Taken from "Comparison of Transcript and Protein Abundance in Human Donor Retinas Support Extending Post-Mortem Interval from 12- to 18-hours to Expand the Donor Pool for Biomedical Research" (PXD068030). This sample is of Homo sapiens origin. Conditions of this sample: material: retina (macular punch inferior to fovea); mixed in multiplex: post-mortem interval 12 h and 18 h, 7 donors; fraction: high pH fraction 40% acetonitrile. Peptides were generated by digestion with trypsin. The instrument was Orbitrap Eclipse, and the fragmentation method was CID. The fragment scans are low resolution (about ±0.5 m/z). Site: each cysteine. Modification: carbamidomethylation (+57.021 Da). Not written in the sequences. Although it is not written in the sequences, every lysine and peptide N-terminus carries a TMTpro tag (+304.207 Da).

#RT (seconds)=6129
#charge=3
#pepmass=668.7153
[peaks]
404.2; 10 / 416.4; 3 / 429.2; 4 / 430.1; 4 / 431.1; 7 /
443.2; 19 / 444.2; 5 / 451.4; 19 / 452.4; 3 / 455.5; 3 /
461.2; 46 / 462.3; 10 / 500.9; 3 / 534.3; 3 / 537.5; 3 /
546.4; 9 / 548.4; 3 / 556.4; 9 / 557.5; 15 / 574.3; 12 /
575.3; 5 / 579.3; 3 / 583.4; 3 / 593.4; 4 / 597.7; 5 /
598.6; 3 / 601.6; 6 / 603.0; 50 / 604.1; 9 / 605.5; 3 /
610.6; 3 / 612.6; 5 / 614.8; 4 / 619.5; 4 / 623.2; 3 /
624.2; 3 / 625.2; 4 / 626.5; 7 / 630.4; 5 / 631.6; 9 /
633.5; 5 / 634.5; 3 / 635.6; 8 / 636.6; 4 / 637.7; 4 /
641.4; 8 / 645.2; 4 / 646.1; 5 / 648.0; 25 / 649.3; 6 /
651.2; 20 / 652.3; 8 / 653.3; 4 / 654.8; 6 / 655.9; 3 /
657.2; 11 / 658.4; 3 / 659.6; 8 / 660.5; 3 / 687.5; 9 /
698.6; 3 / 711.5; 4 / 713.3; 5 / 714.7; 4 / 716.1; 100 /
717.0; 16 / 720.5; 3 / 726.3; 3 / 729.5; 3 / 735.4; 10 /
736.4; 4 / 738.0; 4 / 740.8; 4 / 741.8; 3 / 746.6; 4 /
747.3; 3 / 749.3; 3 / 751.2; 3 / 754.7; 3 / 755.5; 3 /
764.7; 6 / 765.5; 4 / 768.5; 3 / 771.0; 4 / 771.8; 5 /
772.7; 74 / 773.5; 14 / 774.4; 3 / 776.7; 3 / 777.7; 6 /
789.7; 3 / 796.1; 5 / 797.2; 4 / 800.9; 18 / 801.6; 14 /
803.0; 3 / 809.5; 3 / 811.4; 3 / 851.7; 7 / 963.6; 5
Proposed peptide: LDAMPVCLLLLGTQR (very high, 99%)
Modified residues: only the fixed ones; Calculated monoisotopic mass: 2003.1232 Da; Mass error: +0.4 ppm; Explained intensity: 45%; Protein: Vacuolar fusion protein MON1 homolog B (MON1B, Q7L1V2); Measured neutral mass: 2003.124 Da
Annotated peaks:
mz,ion
404.2,y(3)
461.2,y(4)
574.3,y(5)
687.5,y(6)
735.4,b(4)
546.4,b(7)²⁺
603.0,b(8)²⁺
716.1,b(10)²⁺
772.7,b(11)²⁺
800.9,b(12)²⁺
443.2,y(4)-H2O
556.4,y(5)-H2O
462.3,y(4) isotope
575.3,y(5) isotope